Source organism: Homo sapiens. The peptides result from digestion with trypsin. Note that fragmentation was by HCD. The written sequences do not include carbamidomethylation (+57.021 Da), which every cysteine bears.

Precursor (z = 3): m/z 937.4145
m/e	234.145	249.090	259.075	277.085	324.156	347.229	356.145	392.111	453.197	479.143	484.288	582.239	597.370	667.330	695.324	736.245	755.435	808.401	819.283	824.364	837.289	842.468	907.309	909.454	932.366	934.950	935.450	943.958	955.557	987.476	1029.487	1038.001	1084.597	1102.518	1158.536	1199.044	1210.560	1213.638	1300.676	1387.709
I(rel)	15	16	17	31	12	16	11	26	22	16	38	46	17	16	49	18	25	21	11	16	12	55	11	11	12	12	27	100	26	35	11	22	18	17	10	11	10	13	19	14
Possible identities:
#1 M(ox)EDSQETSPSSNNSSEELSSALHLSK, probability 0.99
Modifications: oxidation on M1
Calculated monoisotopic mass: 2809.2196 Da
Error: +0.7 ppm
Share of listed intensity explained: 73%
Bonds covered: 19 of 25
Protein match: N-terminal EF-hand calcium-binding protein 1 (NECAB1, Q8N987)
Neutral mass: 2809.222 Da
Fragment annotation:
234.145: y2
347.229: y3
484.288: y4
597.370: y5
755.435: y7
842.468: y8
955.557: y9
1084.597: y10
1213.638: y11
1300.676: y12
1387.709: y13
808.401: y15++
943.958: y18++
987.476: y19++
1038.001: y20++
1102.518: y21++
277.085: b2
392.111: b3
479.143: b4
736.245: b6
837.289: b7
934.950: y18-H2O++
935.450: y18-NH3++
1029.487: y20-NH3++
259.075: b2-H2O
819.283: b7-H2O
249.090: a2